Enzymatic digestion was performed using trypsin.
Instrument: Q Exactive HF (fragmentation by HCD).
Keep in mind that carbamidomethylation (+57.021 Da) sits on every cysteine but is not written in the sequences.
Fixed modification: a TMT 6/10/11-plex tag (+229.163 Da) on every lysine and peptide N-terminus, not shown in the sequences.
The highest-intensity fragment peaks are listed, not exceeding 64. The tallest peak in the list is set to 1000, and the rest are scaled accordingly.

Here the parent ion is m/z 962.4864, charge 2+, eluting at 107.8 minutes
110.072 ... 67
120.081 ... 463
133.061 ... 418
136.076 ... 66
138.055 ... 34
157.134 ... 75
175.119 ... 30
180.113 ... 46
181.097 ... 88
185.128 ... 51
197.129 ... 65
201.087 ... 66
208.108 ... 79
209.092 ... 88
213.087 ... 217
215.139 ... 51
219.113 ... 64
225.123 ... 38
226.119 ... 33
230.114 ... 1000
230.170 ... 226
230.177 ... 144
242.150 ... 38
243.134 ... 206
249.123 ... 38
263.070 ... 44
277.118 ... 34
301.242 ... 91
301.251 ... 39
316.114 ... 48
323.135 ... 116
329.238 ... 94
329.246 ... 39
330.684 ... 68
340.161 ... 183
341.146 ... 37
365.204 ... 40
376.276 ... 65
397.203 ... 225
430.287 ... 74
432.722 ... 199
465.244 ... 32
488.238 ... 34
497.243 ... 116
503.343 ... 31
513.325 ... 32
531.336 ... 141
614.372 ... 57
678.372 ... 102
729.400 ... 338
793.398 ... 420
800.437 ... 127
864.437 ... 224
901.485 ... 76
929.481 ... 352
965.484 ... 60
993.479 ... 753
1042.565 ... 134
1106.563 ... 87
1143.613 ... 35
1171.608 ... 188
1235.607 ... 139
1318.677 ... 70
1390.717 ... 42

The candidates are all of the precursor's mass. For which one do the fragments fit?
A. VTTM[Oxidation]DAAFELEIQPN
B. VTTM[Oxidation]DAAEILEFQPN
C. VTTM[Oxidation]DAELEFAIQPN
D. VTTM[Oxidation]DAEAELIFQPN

C - VTTM[Oxidation]DAELEFAIQPN. How many b and y ions match? 8 for A, 8 for B, 11 for C and 9 for D.

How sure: 0.99
Fragment assignments: 120.081 [imm F], 133.061 [y1], 157.134 [internal AI-CO], 185.128 [internal AI], 201.087 [internal AE], 213.087 [y2-NH3], 215.139 [internal EL-CO], 219.113 [internal FA], 225.123 [internal EL-H2O], 226.119 [internal QP], 230.114 [y2], 230.170 [cleaved tag], 242.150 [internal IQ], 243.134 [internal EL], 249.123 [internal EF-CO], 263.070 [internal M[Oxidation]D], 277.118 [internal EF], 301.242 [a1], 316.114 [internal DAE], 329.238 [b1], 340.161 [y3-H2O], 341.146 [y3-NH3], 430.287 [b2], 503.343 [a3], 513.325 [b3-H2O], 531.336 [b3], 614.372 [b4-CH4SO], 678.372 [b4], 729.400 [b5-CH4SO], 793.398 [b5], 800.437 [b6-CH4SO], 864.437 [b6], 929.481 [b7-CH4SO], 965.484 [a7], 993.479 [b7], 1042.565 [b8-CH4SO], 1106.563 [b8], 1171.608 [b9-CH4SO], 1235.607 [b9], 1318.677 [b10-CH4SO]